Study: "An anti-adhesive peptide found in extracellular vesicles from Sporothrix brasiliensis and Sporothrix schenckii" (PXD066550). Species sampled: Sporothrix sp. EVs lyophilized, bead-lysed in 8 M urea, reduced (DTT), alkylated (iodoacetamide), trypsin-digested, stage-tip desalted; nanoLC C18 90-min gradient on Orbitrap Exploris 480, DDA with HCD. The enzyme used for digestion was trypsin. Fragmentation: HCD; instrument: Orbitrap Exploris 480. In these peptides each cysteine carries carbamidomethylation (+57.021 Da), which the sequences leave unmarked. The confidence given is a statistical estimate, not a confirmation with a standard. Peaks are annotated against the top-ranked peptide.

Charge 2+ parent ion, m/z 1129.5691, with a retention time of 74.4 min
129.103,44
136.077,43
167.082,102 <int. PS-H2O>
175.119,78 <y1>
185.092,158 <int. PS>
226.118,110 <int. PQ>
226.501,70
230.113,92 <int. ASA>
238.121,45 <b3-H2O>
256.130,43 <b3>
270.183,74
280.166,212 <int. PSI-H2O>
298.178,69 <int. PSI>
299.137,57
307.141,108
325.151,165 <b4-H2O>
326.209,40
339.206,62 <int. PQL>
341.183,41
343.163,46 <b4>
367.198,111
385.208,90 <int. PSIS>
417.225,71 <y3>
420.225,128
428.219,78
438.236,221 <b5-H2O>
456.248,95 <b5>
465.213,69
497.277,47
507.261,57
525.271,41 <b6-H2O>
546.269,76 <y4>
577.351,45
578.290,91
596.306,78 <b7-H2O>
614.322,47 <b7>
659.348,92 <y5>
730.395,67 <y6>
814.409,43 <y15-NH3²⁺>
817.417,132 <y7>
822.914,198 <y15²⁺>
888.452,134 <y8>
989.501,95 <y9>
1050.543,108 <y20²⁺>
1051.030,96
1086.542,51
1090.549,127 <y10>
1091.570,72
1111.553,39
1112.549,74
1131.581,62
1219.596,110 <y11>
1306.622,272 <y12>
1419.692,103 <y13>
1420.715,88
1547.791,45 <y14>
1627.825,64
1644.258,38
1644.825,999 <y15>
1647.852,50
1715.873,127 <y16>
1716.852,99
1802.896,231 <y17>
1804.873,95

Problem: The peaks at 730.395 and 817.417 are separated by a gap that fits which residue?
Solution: Delta = 87.022; match: serine (S) (residue mass 87.032).

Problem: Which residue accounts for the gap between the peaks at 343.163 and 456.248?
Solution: The step is 113.085; leucine or isoleucine (L/I) has residue mass 113.084 and matches it.

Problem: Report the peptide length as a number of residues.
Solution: Length: 22 residues.

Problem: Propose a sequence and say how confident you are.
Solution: SAPSISAPQLSETTASALEQNR
Estimated probability: 0.99

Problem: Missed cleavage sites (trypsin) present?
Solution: It has none.